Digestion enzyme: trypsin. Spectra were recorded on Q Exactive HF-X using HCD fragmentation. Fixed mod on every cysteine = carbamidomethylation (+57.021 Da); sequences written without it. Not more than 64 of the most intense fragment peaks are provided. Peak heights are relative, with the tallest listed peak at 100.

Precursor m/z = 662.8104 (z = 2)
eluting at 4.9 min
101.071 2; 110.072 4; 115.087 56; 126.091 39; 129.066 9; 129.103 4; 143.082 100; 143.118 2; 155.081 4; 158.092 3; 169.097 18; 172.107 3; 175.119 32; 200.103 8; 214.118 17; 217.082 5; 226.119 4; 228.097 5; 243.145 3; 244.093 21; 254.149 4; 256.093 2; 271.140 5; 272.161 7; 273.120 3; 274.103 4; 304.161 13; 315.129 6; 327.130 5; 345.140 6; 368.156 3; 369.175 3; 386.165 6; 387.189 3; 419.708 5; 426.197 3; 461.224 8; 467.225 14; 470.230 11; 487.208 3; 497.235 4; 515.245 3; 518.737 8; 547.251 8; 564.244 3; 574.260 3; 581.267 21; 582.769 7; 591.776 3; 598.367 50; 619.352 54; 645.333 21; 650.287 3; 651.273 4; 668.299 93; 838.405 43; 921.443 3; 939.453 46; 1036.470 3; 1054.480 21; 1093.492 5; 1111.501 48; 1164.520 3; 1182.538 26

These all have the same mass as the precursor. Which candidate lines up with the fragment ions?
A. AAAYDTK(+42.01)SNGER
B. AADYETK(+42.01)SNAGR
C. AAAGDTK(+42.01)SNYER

The answer is C. Ion matches (b and y): 7 for A, 7 for B and 17 for C.

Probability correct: 0.99
Fragment ions:
101.071  internal-AG-CO
115.087  a2
126.091  K(ac)-NH3 immonium
129.066  internal-AG
143.082  b2
143.118  K(ac) immonium
158.092  y1-NH3
175.119  y1
200.103  internal-AAG
214.118  b3
217.082  internal-DT
243.145  a4
244.093  internal-AGD
254.149  internal-TK(+42.01)-H2O
256.093  internal-GDT-H2O
271.140  b4
272.161  internal-TK(+42.01)
274.103  internal-GDT
304.161  y2
315.129  internal-AAGD
345.140  internal-AGDT
368.156  b5-H2O
369.175  internal-DTK(+42.01)-H2O
386.165  b5
387.189  internal-DTK(+42.01)
419.708  y6++
461.224  y7-H2O++
467.225  y3
470.230  y7++
518.737  y8-H2O++
547.251  y9-H2O++
564.244  y4-NH3
581.267  y4
582.769  y10-H2O++
591.776  y10++
650.287  y5-H2O
651.273  y5-NH3
668.299  y5
838.405  y6
921.443  y7-H2O
939.453  y7
1036.470  y8-H2O
1054.480  y8
1093.492  y9-H2O
1111.501  y9
1164.520  y10-H2O
1182.538  y10